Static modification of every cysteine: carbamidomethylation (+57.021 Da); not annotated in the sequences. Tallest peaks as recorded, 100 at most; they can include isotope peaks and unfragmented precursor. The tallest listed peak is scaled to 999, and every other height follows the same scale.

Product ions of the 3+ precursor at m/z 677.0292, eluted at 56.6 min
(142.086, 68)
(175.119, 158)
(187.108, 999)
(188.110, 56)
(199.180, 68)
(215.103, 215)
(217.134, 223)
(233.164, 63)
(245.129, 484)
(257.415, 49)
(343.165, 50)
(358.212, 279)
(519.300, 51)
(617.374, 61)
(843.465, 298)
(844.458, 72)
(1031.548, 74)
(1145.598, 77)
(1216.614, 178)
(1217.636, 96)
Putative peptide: DVQPFLIANSTPEKGKER
Posterior probability: 0.90
Modifications: none
Elemental formula: C89H145N25O29
Error: +0.9 ppm
Cleavages seen: 8 of 17
Precursor neutral mass: 2028.066 Da
Residues the ladder does not order: D1-V2, P4-I7, S10-T11, P12-E13, K14-E17
Fragment assignments:
| m/z | ion |
|---|---|
| 187.11 | a2 |
| 245.13 | int PF |
| 843.47 | y7 |
| 358.21 | int PFL |
| 217.13 | int PF-28 |
| 215.10 | b2 |
| 1216.61 | y11 |
| 175.12 | y1 |
| 1145.60 | y10 |
| 1031.55 | y9 |
| 617.37 | y5 |
| 188.11 | a2 13C |
| 343.17 | b3 |

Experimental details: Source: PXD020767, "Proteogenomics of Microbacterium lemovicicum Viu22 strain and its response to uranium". Sample origin: Microbacterium sp. LEw-1055. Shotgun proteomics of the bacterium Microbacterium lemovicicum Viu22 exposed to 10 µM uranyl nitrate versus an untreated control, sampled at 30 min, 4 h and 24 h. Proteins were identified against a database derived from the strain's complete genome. Conditions of this sample: strain: Viu22. The protease here was trypsin. Recorded on Q Exactive HF.